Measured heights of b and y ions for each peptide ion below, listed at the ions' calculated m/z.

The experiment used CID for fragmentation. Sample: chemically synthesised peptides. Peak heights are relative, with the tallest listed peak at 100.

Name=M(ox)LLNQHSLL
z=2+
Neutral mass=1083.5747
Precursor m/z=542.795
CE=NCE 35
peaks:
  235.142:2 [y4(2+)]
  245.186:5 [y2]
  261.127:29 [b2]
  332.218:2 [y3]
  356.193:3 [y6(2+)]
  374.211:45 [b3]
  377.189:6 [b6(2+)]
  412.735:10 [y7(2+)]
  420.705:51 [b7(2+)]
  469.277:17 [y4]
  477.247:100 [b8(2+)]
  488.254:13 [b4]
  597.336:9 [y5]
  616.312:9 [b5]
  711.378:61 [y6]
  753.371:8 [b6]
  824.462:45 [y7]
  840.403:19 [b7]
  937.547:3 [y8]
  953.487:14 [b8]
//

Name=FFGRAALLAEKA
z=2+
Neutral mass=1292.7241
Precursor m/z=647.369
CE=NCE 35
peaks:
  218.150:8 [y2]
  347.193:4 [y3]
  382.216:1 [b7(2+)]
  418.230:11 [y4]
  438.758:2 [b8(2+)]
  474.277:3 [b9(2+)]
  500.301:6 [y10(2+)]
  508.267:5 [b4]
  531.314:9 [y5]
  538.798:3 [b10(2+)]
  573.835:4 [y11(2+)]
  579.304:3 [b5]
  602.846:12 [b11(2+)]
  715.435:2 [y7]
  763.425:20 [b7]
  786.472:2 [y8]
  876.509:50 [b8]
  947.546:54 [b9]
  999.595:3 [y10]
  1076.589:100 [b10]
//

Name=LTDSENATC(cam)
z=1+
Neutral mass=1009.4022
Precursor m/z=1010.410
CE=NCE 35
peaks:
  330.166:2 [b3]
  351.133:2 [y3]
  465.176:18 [y4]
  546.241:7 [b5]
  594.219:6 [y5]
  660.284:22 [b6]
  681.251:13 [y6]
  731.321:81 [b7]
  796.278:43 [y7]
  832.368:100 [b8]
  897.325:2 [y8]
//

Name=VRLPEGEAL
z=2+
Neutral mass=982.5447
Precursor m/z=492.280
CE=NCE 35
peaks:
  203.139:18 [y2]
  256.177:8 [b2]
  369.261:11 [b3]
  389.203:3 [y4]
  391.214:7 [b7(2+)]
  426.732:100 [b8(2+)]
  466.314:1 [b4]
  595.356:10 [b5]
  615.298:9 [y6]
  652.378:3 [b6]
  728.383:12 [y7]
  781.420:41 [b7]
  852.457:40 [b8]
//

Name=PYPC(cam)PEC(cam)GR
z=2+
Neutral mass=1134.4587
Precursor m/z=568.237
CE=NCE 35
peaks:
  261.123:11 [b2]
  389.652:1 [y6(2+)]
  392.171:1 [y3]
  438.179:100 [y7(2+)]
  518.207:3 [b4]
  519.710:6 [y8(2+)]
  521.214:1 [y4]
  618.266:12 [y5]
  778.297:2 [y6]
  875.350:54 [y7]
//

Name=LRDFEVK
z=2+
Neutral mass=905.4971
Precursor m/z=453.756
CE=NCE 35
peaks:
  147.113:8 [y1]
  246.181:50 [y2]
  270.192:2 [b2]
  385.219:11 [b3]
  522.292:8 [y4]
  532.288:3 [b4]
  637.319:3 [y5]
  661.330:100 [b5]
  760.399:28 [b6]
//

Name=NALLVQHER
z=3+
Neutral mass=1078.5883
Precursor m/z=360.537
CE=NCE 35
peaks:
  175.119:8 [y1]
  186.087:16 [b2]
  285.143:2 [y4(2+)]
  299.171:8 [b3]
  304.162:5 [y2]
  334.677:9 [y5(2+)]
  388.724:3 [b7(2+)]
  391.219:57 [y6(2+)]
  412.255:2 [b4]
  441.220:1 [y3]
  447.761:100 [y7(2+)]
  453.246:4 [b8(2+)]
  483.280:19 [y8(2+)]
//

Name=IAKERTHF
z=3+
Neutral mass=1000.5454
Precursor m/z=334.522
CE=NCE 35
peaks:
  157.115:4 [b3(2+)]
  166.086:7 [y1]
  185.128:4 [b2]
  299.687:2 [b5(2+)]
  303.145:2 [y2]
  313.223:42 [b3]
  345.172:1 [y5(2+)]
  409.219:44 [y6(2+)]
  418.741:42 [b7(2+)]
  444.738:100 [y7(2+)]
//

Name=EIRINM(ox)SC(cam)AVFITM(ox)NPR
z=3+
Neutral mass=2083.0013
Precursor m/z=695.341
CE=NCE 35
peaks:
  272.172:10 [y2]
  374.195:10 [y6(2+)]
  386.215:25 [y3]
  387.202:25 [b6(2+)]
  399.235:5 [b3]
  447.729:30 [y7(2+)]
  497.263:15 [y8(2+)]
  510.734:5 [b8(2+)]
  512.319:5 [b4]
  532.781:5 [y9(2+)]
  533.250:40 [y4]
  546.252:40 [b9(2+)]
  595.786:80 [b10(2+)]
  612.797:10 [y10(2+)]
  626.362:15 [b5]
  634.298:85 [y5]
  656.313:20 [y11(2+)]
  669.321:100 [b11(2+)]
  725.863:75 [b12(2+)]
  729.831:5 [y12(2+)]
  747.382:60 [y6]
  776.387:55 [b13(2+)]
  849.904:70 [b14(2+)]
  860.429:10 [b7]
  894.450:80 [y7]
  906.926:40 [b15(2+)]
  921.445:15 [y15(2+)]
  955.452:15 [b16(2+)]
  977.987:10 [y16(2+)]
  993.519:55 [y8]
  1064.556:10 [y9]
  1091.497:10 [b9]
  1190.566:25 [b10]
//

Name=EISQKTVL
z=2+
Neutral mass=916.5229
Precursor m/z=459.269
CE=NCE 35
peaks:
  132.102:36 [y1]
  231.170:79 [y2]
  243.134:36 [b2]
  330.166:12 [b3]
  332.218:12 [y3]
  338.205:67 [y6(2+)]
  344.187:12 [b6(2+)]
  393.721:64 [b7(2+)]
  394.747:6 [y7(2+)]
  586.320:27 [b5]
  588.372:21 [y5]
  675.404:97 [y6]
  687.367:64 [b6]
  786.436:100 [b7]
//